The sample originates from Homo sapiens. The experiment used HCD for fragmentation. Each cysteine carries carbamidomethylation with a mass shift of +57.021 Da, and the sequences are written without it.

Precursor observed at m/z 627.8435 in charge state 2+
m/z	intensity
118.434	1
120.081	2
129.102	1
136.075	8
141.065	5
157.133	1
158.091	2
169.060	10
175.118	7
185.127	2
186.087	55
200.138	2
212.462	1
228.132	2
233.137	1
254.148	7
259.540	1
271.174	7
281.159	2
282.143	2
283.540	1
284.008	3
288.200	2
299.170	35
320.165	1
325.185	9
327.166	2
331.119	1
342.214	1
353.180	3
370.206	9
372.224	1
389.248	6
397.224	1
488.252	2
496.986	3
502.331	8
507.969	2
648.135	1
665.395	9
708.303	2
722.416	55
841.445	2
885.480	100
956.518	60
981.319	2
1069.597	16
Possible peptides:
#1 ANLAYGYLTLR - confident, 99%
PTMs: none | Elemental formula: C58H91N15O16 | Matched intensity: 89% | Bond coverage: 9 of 10 | Protein: Tetratricopeptide repeat protein 23-like (TTC23L, Q6PF05) | Observed mass: 1253.672 Da | Order not shown by the fragments: A1-N2
Fragment annotation:
  136.075 imm(Y)
  157.133 LA-CO internal
  158.091 a2
  169.060 b2-NH3
  175.118 y1
  185.127 LA internal
  186.087 b2
  200.138 NL-CO internal
  228.132 NL internal
  271.174 a3
  281.159 b3-H2O
  282.143 b3-NH3
  288.200 y2
  299.170 b3
  342.214 a4
  353.180 b4-NH3
  370.206 b4
  372.224 y3-NH3
  389.248 y3
  502.331 y4
  665.395 y5
  722.416 y6
  885.480 y7
  956.518 y8
  1069.597 y9